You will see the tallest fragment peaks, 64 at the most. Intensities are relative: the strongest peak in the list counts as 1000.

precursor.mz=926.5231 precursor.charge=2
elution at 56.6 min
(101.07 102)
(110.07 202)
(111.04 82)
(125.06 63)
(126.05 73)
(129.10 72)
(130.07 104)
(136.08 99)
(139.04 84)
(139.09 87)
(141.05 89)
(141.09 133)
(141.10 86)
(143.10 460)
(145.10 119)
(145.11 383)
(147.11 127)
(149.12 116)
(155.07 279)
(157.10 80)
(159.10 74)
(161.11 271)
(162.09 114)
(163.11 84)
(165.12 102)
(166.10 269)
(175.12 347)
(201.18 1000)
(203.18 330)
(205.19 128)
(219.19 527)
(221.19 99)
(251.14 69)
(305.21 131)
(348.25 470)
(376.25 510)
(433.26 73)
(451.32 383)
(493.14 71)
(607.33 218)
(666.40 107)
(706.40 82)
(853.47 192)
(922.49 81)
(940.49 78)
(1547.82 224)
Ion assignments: y(1) +K[iTRAQ8plex] = 451.32 | y(3) +SQ = 666.40 | b(1) +[iTRAQ8plex]-A = 376.25 | b(2) +G = 433.26 | b(4) +SS = 607.33 | b(5) +V = 706.40 | b(6) +F = 853.47 | b(7) +S = 940.49 | b(7)-H2O = 922.49 | a(1) = 348.25 | immonium Q = 101.07 | tag ion = 305.21
Top candidate: [iTRAQ8plex]-AGSSVFSVFSQK[iTRAQ8plex]
Certainty: 99%
Other possibilities: -
Modifications: an iTRAQ 8-plex tag on the N-terminus and an iTRAQ 8-plex tag on K12
Monoisotopic mass: 1851.0352 Da
Error: -1.9 ppm
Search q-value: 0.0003
Precursor neutral mass: 1851.032 Da

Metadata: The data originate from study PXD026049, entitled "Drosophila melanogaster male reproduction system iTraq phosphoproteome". The sample is from Drosophila melanogaster. The study asks how Wolbachia (wMel) infection changes the phosphoproteome of the male reproductive system of Drosophila melanogaster, in relation to spermatogenesis. Male reproductive systems from Wolbachia-infected flies and uninfected (Wolbachia-free) flies were compared in three biological replicates each using iTRAQ labelling and phosphopeptide enrichment. Cleaved with trypsin. Instrument: Q Exactive HF (fragmentation by HCD).